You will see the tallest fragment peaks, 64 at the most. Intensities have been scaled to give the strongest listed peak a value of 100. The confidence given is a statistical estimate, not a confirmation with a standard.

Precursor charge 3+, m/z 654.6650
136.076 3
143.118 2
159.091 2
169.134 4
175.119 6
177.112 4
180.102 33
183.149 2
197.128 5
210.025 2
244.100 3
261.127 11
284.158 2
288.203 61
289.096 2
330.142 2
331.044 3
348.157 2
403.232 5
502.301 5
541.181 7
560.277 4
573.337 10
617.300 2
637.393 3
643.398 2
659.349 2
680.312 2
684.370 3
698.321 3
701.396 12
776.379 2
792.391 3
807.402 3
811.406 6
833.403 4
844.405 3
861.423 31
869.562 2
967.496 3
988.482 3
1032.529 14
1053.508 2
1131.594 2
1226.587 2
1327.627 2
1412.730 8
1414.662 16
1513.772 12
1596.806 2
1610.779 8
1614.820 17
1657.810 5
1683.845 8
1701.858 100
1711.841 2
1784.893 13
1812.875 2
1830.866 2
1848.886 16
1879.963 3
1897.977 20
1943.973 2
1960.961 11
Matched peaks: nothing assigned
Rank 1: no reliable match
Observed mass: 1960.973 Da

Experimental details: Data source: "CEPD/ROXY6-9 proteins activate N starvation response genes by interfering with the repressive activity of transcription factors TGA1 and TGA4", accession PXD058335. The sample is from Arabidopsis thaliana. Recorded for this sample: strain: Col-0; material: root; treatment: biotin 150 µM, 1 h; extract: streptavidin pull-down of biotinylated proteins. The digest was prepared with trypsin. Measured on Q Exactive HF. Multiply charged fragments may be listed at their singly charged m/z, since the data were charge-deconvoluted.